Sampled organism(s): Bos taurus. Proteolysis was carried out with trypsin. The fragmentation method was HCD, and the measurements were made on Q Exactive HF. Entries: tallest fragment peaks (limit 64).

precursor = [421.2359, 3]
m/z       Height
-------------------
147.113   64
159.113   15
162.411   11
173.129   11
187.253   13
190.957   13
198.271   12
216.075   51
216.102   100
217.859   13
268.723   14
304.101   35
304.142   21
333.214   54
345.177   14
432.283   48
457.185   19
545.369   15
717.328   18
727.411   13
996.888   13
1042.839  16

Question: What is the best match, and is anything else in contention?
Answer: DGFHIFIVSVK (confidence 99%)

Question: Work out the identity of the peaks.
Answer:
* 147.113 = y1
* 333.214 = y3
* 432.283 = y4
* 457.185 = b4
* 545.369 = y5

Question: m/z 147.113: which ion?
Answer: mz=147.113; ion=y1; description=the last residue (K), charge 1+